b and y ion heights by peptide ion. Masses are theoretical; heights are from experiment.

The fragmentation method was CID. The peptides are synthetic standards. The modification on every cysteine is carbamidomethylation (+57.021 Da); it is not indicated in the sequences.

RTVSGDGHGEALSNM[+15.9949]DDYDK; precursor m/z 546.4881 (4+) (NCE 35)
(179.116, 1) [b3^2] / (213.105, 2) [y3^2] / (251.143, 1) [b5^2] /
(258.156, 1) [b2] / (262.140, 7) [y2] / (328.132, 1) [y5^2] /
(337.167, 2) [b7^2] / (356.500, 2) [b11^3] / (357.224, 1) [b3] /
(394.195, 6) [b12^3] / (401.650, 26) [y6^2] / (423.206, 13) [b13^3] /
(425.203, 14) [y3] / (434.207, 3) [b9^2] / (444.257, 5) [b4] /
(458.671, 30) [y7^2] / (461.220, 7) [b14^3] / (498.728, 16) [b10^2] /
(501.278, 4) [b5] / (502.187, 46) [y8^2] / (504.209, 46) [y13^3] /
(510.232, 48) [b15^3] / (523.216, 10) [y14^3] / (534.247, 100) [b11^2] /
(540.230, 35) [y4] / (558.729, 2) [y9^2] / (561.558, 2) [y15^3] /
(586.916, 7) [b17^3] / (590.789, 90) [b12^2] / (594.248, 1) [y10^2] /
(609.576, 2) [y17^3] / (616.305, 19) [b6] / (634.305, 50) [b13^2] /
(641.271, 5) [b18^3] / (642.599, 6) [y18^3] / (655.257, 68) [y5] /
(676.281, 3) [y19^3] / (679.613, 9) [b19^3] / (687.280, 4) [y12^2] /
(691.326, 44) [b14^2] / (755.809, 4) [y13^2] / (764.844, 2) [b15^2] /
(784.320, 1) [y14^2] / (802.292, 15) [y6] / (810.385, 2) [b8] /
(822.358, 2) [b16^2] / (867.407, 1) [b9] / (879.871, 7) [b17^2] /
(913.860, 2) [y17^2] / (916.335, 7) [y7] / (961.403, 1) [b18^2] /
(963.395, 1) [y18^2] / (996.449, 1) [b10] / (1003.367, 4) [y8] /
(1067.486, 1) [b11]

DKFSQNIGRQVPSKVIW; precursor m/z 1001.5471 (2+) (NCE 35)
(318.181, 1) [y2] / (391.198, 1) [b3] / (417.250, 1) [y3] /
(478.230, 1) [b4] / (523.773, 1) [b9^2] / (545.345, 1) [y4] /
(585.343, 1) [y10^2] / (587.802, 1) [b10^2] / (606.288, 1) [b5] /
(632.377, 1) [y5] / (637.336, 1) [b11^2] / (685.862, 1) [b12^2] /
(698.907, 1) [y12^2] / (720.331, 2) [b6] / (729.378, 18) [b13^2] /
(729.429, 18) [y6] / (762.936, 1) [y13^2] / (793.426, 12) [b14^2] /
(806.452, 2) [y14^2] / (833.415, 3) [b7] / (842.960, 50) [b15^2] /
(879.986, 4) [y15^2] / (899.502, 100) [b16^2] / (944.034, 25) [y16^2] /
(956.556, 1) [y8] / (1046.538, 3) [b9] / (1112.657, 1) [y9] /
(1169.679, 7) [y10] / (1174.596, 4) [b10] / (1273.665, 61) [b11] /
(1282.763, 2) [y11] / (1370.718, 1) [b12] / (1396.806, 2) [y12] /
(1457.750, 1) [b13] / (1524.865, 1) [y13] / (1585.844, 1) [b14] /
(1611.897, 1) [y14] / (1684.913, 1) [b15] / (1758.965, 1) [y15] /
(1797.997, 1) [b16] / (1887.060, 1) [y16]

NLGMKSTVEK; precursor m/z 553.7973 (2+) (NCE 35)
(228.134, 12) [b2] / (272.649, 1) [b5^2] / (276.155, 7) [y2] /
(282.155, 1) [y5^2] / (285.156, 12) [b3] / (316.165, 1) [b6^2] /
(346.203, 3) [y6^2] / (366.689, 4) [b7^2] / (375.224, 4) [y3] /
(416.196, 5) [b4] / (416.223, 5) [b8^2] / (440.234, 33) [y8^2] /
(476.271, 12) [y4] / (480.745, 7) [b9^2] / (496.776, 36) [y9^2] /
(544.291, 100) [b5] / (563.304, 12) [y5] / (691.398, 18) [y6] /
(732.371, 4) [b7] / (822.439, 10) [y7] / (831.439, 10) [b8] /
(879.460, 59) [y8] / (960.482, 15) [b9] / (992.544, 1) [y9]

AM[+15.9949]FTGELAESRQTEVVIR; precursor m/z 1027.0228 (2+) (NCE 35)
(288.203, 4) [y2] / (366.148, 5) [b3] / (387.271, 24) [y3] /
(467.196, 3) [b4] / (486.340, 100) [y4] / (524.217, 15) [b5] /
(544.315, 26) [y9^2] / (605.282, 7) [b11^2] / (615.382, 13) [y5] /
(644.354, 69) [y11^2] / (653.260, 5) [b6] / (669.311, 3) [b12^2] /
(700.896, 75) [y12^2] / (716.430, 16) [y6] / (719.835, 5) [b13^2] /
(765.418, 16) [y13^2] / (766.344, 21) [b7] / (793.928, 45) [y14^2] /
(833.891, 17) [b15^2] / (837.381, 26) [b8] / (844.452, 46) [y15^2] /
(844.489, 46) [y7] / (917.987, 90) [y16^2] / (939.967, 15) [b17^2] /
(966.424, 37) [b9] / (991.504, 40) [y17^2] / (1000.590, 46) [y8] /
(1053.456, 6) [b10] / (1087.622, 97) [y9] / (1209.557, 23) [b11] /
(1216.664, 3) [y10] / (1287.702, 4) [y11] / (1438.663, 9) [b13] /
(1567.706, 48) [b14] / (1586.850, 3) [y14] / (1666.774, 13) [b15] /
(1687.897, 2) [y15] / (1765.843, 19) [b16] / (1834.966, 2) [y16] /
(1878.927, 34) [b17]

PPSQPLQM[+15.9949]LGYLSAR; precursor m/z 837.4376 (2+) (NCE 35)
(246.156, 5) [y2] / (282.145, 13) [b3] / (333.188, 13) [y3] /
(390.224, 4) [y7^2] / (410.203, 64) [b4] / (446.272, 17) [y4] /
(463.742, 2) [y8^2] / (507.256, 16) [b5] / (527.771, 7) [y9^2] /
(584.313, 18) [y10^2] / (609.336, 24) [y5] / (620.340, 12) [b6] /
(632.840, 54) [y11^2] / (666.357, 42) [y6] / (740.385, 13) [y13^2] /
(748.399, 33) [b7] / (779.441, 59) [y7] / (788.911, 90) [y14^2] /
(895.434, 4) [b8] / (926.476, 25) [y8] / (1008.518, 17) [b9] /
(1054.535, 18) [y9] / (1065.540, 12) [b10] / (1167.619, 9) [y10] /
(1228.603, 8) [b11] / (1264.672, 100) [y11] / (1341.687, 13) [b12] /
(1392.730, 12) [y12] / (1428.719, 1) [b13] / (1479.762, 14) [y13] /
(1499.756, 6) [b14] / (1576.815, 2) [y14]

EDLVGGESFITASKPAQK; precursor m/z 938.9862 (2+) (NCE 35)
(275.171, 1) [y2] / (346.208, 4) [y3] / (358.161, 10) [b3] /
(443.261, 73) [y4] / (457.229, 6) [b4] / (472.282, 3) [y9^2] /
(514.251, 3) [b5] / (571.272, 20) [b6] / (571.356, 20) [y5] /
(589.332, 5) [y11^2] / (658.388, 43) [y6] / (682.364, 17) [y13^2] /
(700.315, 10) [b7] / (710.875, 49) [y14^2] / (717.859, 2) [b14^2] /
(729.425, 39) [y7] / (760.409, 35) [y15^2] / (766.386, 3) [b15^2] /
(787.347, 11) [b8] / (816.951, 88) [y16^2] / (830.473, 100) [y8] /
(865.933, 13) [b17^2] / (874.465, 45) [y17^2] / (943.557, 9) [y9] /
(1047.499, 16) [b10] / (1090.625, 31) [y10] / (1148.547, 10) [b11] /
(1177.658, 60) [y11] / (1219.584, 13) [b12] / (1306.616, 22) [b13] /
(1306.700, 22) [y12] / (1363.722, 21) [y13] / (1420.743, 88) [y14] /
(1434.711, 13) [b14] / (1519.812, 6) [y15] / (1531.764, 1) [b15] /
(1602.801, 3) [b16] / (1730.859, 8) [b17] / (1747.922, 1) [y17]

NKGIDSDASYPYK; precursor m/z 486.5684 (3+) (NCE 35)
(147.113, 7) [y1] / (204.118, 1) [y3^2] / (207.129, 1) [b4^2] /
(243.145, 8) [b2] / (264.642, 4) [b5^2] / (285.650, 10) [y4^2] /
(300.167, 3) [b3] / (308.158, 6) [b6^2] / (310.176, 4) [y2] /
(329.166, 11) [y5^2] / (364.684, 24) [y6^2] / (365.672, 34) [b7^2] /
(401.190, 77) [b8^2] / (407.229, 61) [y3] / (413.251, 86) [b4] /
(422.198, 20) [y7^2] / (444.707, 36) [b9^2] / (523.227, 23) [y9^2] /
(526.238, 14) [b10^2] / (528.278, 12) [b5] / (570.292, 59) [y4] /
(574.765, 34) [b11^2] / (579.769, 5) [y10^2] / (608.280, 48) [y11^2] /
(615.310, 12) [b6] / (656.296, 22) [b12^2] / (657.324, 100) [y5] /
(672.328, 12) [y12^2] / (728.361, 25) [y6] / (730.337, 22) [b7] /
(801.374, 8) [b8] / (843.388, 5) [y7] / (888.406, 4) [b9] /
(930.420, 1) [y8] / (1045.447, 1) [y9] / (1051.469, 1) [b10]

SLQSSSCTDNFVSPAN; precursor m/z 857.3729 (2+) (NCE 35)
(301.151, 29) [y3] / (329.182, 2) [b3] / (388.183, 71) [y4] /
(416.214, 4) [b4] / (487.251, 6) [y5] / (503.246, 5) [b5] /
(590.278, 5) [b6] / (634.320, 10) [y6] / (748.362, 13) [y7] /
(750.309, 12) [b7] / (863.389, 1) [y8] / (964.437, 14) [y9] /
(966.383, 8) [b9] / (1080.426, 11) [b10] / (1124.468, 13) [y10] /
(1211.500, 19) [y11] / (1227.495, 10) [b11] / (1298.532, 8) [y12] /
(1326.563, 100) [b12] / (1385.564, 10) [y13] / (1413.595, 57) [b13] /
(1581.685, 3) [b15]

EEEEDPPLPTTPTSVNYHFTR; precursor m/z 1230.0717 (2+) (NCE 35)
(388.135, 1) [b3] / (423.235, 1) [y3] / (560.294, 1) [y4] /
(632.205, 1) [b5] / (661.828, 1) [y11^2] / (712.352, 1) [y12^2] /
(723.357, 1) [y5] / (729.257, 1) [b6] / (817.420, 1) [y14^2] /
(826.310, 1) [b7] / (837.400, 1) [y6] / (865.947, 1) [y15^2] /
(914.473, 100) [y16^2] / (936.469, 1) [y7] / (939.394, 7) [b8] /
(971.987, 1) [y17^2] / (1018.958, 1) [b18^2] / (1023.501, 1) [y8] /
(1036.447, 1) [b9] / (1036.508, 1) [y18^2] / (1092.492, 1) [b19^2] /
(1101.029, 1) [y19^2] / (1124.548, 1) [y9] / (1137.495, 1) [b10] /
(1165.550, 5) [y20^2] / (1221.601, 6) [y10] / (1238.542, 1) [b11] /
(1322.649, 2) [y11] / (1335.595, 1) [b12] / (1423.696, 1) [y12] /
(1436.643, 1) [b13] / (1520.749, 19) [y13] / (1622.743, 1) [b15] /
(1633.833, 1) [y14] / (1730.886, 1) [y15] / (1827.939, 1) [y16] /
(1899.849, 1) [b17]

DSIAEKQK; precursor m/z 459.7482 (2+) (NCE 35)
(147.113, 19) [y1] / (203.066, 12) [b2] / (275.171, 15) [y2] /
(302.177, 7) [y5^2] / (316.150, 10) [b3] / (322.666, 6) [b6^2] /
(358.719, 44) [y6^2] / (386.695, 20) [b7^2] / (387.187, 21) [b4] /
(402.235, 100) [y7^2] / (403.266, 70) [y3] / (516.230, 21) [b5] /
(532.309, 26) [y4] / (603.346, 87) [y5] / (644.325, 4) [b6] /
(716.430, 14) [y6] / (772.384, 27) [b7] / (803.462, 3) [y7]

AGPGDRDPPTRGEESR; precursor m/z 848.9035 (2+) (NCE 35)
(262.151, 2) [y2] / (383.678, 1) [b8^2] / (391.194, 2) [y3] /
(398.167, 1) [b5] / (432.204, 1) [b9^2] / (466.233, 1) [y8^2] /
(514.760, 2) [y9^2] / (520.236, 1) [y4] / (554.268, 3) [b6] /
(572.273, 1) [y10^2] / (577.258, 2) [y5] / (650.324, 12) [y11^2] /
(669.295, 100) [b7] / (718.332, 2) [b14^2] / (733.359, 1) [y6] /
(736.348, 1) [y13^2] / (761.848, 5) [b15^2] / (766.348, 1) [b8] /
(813.385, 3) [y15^2] / (834.406, 4) [y7] / (863.401, 1) [b9] /
(931.459, 1) [y8] / (964.448, 1) [b10] / (1028.512, 92) [y9] /
(1120.549, 2) [b11] / (1143.539, 2) [y10] / (1177.571, 1) [b12] /
(1306.613, 1) [b13] / (1435.656, 1) [b14] / (1471.688, 1) [y13] /
(1522.688, 1) [b15]

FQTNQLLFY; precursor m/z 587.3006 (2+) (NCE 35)
(182.081, 16) [y1] / (276.134, 2) [b2] / (329.150, 80) [y2] /
(377.182, 2) [b3] / (442.234, 24) [y3] / (491.225, 3) [b4] /
(555.318, 23) [y4] / (619.283, 25) [b5] / (683.376, 3) [y5] /
(732.367, 39) [b6] / (797.419, 4) [y6] / (845.452, 100) [b7] /
(898.467, 1) [y7] / (992.520, 57) [b8] / (1026.526, 1) [y8]